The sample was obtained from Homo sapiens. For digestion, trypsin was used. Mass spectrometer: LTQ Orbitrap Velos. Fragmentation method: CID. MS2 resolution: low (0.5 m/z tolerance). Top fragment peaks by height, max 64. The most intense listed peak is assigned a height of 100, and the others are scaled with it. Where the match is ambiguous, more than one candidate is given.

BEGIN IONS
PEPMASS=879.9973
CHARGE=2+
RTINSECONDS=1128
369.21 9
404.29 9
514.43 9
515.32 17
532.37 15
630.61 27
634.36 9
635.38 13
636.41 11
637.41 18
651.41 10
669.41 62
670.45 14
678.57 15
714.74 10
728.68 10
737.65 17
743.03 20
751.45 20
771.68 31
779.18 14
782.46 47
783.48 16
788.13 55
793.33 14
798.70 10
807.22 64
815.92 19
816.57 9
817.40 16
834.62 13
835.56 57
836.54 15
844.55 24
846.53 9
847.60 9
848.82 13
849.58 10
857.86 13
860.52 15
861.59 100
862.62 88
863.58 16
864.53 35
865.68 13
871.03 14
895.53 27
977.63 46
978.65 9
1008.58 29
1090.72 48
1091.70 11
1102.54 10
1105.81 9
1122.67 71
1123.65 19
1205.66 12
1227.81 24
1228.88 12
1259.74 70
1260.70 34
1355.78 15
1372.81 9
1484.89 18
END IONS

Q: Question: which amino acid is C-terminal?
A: Lysine (K).

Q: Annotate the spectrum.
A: 369.21 -> b4-H2O, 404.29 -> y4, 515.32 -> y5-NH3, 532.37 -> y5, 630.61 -> y11^2+, 637.41 -> b6, 651.41 -> y6-H2O, 669.41 -> y6, 670.45 -> y6 M+1, 737.65 -> y13^2+, 751.45 -> b7, 771.68 -> b14^2+, 782.46 -> y7, 783.48 -> y7 M+1, 788.13 -> y14^2+, 807.22 -> b15^2+, 844.55 -> y15^2+, 846.53 -> b8-H2O, 847.60 -> b8-NH3, 864.53 -> b8, 865.68 -> b8 M+1, 871.03 -> parent-H2O^2+, 895.53 -> y8, 977.63 -> b9, 978.65 -> b9 M+1, 1008.58 -> y9, 1090.72 -> b10, 1091.70 -> b10 M+1, 1122.67 -> y10, 1123.65 -> y10 M+1, 1227.81 -> b11, 1228.88 -> b11 M+1, 1259.74 -> y11, 1260.70 -> y11 M+1, 1355.78 -> b12, 1372.81 -> y12, 1484.89 -> b13

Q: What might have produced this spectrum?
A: AITTLHNLLLHQEGAK
Posterior probability: 0.99

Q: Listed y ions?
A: y4, y5, y6, y7, y8, y9, y10, y11, y12, y13, y14 and y15.